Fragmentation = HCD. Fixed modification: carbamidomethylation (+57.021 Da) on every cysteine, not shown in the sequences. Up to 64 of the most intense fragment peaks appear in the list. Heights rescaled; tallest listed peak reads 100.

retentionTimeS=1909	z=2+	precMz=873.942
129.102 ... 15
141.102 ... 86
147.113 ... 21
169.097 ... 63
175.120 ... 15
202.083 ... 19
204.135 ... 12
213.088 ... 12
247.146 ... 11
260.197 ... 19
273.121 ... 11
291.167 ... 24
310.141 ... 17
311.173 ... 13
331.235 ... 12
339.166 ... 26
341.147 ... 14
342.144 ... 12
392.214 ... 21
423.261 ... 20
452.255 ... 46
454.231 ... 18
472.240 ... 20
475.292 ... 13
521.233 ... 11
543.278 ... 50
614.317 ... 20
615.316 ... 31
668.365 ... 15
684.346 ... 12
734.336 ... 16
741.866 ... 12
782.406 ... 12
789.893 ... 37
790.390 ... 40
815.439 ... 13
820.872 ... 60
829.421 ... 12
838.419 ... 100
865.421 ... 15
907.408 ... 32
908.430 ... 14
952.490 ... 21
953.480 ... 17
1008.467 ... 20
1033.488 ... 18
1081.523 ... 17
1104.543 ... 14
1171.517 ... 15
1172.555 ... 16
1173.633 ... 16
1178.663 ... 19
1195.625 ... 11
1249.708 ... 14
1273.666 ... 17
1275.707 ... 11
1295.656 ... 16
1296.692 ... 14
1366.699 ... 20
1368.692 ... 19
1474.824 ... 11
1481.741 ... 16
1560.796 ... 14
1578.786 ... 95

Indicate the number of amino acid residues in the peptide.
The peptide has 16 residues.

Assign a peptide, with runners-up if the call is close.
APPN(deam)ATLEHFYLTSGK 99%

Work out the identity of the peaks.
m/z 838.419: y15^2
m/z 1578.786: y14
m/z 141.102: a2
m/z 169.097: b2
m/z 790.390: y14^2+i
m/z 789.893: y14^2
m/z 291.167: y3
m/z 952.490: y8
m/z 147.113: y1
m/z 392.214: y4
m/z 1366.699: y12
m/z 1081.523: y9
m/z 310.141: int(PPN(deam))
m/z 1295.656: y11
m/z 1481.741: y13
m/z 865.421: prec-NH3^2
m/z 129.102: y1-H2O
m/z 668.365: y6
m/z 815.439: y7
m/z 204.135: y2
m/z 829.421: y15-H2O^2
m/z 213.088: int(PN(deam))